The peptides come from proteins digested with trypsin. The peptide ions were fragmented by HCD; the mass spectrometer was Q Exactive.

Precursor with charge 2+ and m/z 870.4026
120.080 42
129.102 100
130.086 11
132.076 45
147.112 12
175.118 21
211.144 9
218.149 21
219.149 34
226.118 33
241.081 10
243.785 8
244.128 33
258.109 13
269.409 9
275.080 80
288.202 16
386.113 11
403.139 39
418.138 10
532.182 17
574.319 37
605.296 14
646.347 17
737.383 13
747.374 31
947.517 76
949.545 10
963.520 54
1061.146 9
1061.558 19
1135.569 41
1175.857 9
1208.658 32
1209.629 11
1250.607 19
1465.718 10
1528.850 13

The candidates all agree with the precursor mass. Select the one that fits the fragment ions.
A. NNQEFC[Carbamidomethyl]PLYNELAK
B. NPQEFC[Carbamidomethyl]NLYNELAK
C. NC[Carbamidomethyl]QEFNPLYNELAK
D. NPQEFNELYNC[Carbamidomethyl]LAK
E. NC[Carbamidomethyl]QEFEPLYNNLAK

C

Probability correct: 99%
Identified fragments: 147.112 -> y1, 218.149 -> y2, 574.319 -> y5, 737.383 -> y6, 947.517 -> y8, 1061.558 -> y9, 1465.718 -> y12, 275.080 -> b2, 403.139 -> b3, 532.182 -> b4, 129.102 -> y1-H2O, 130.086 -> y1-NH3, 386.113 -> b3-NH3, 418.138 -> internal C[Carbamidomethyl]QE, 120.080 -> F immonium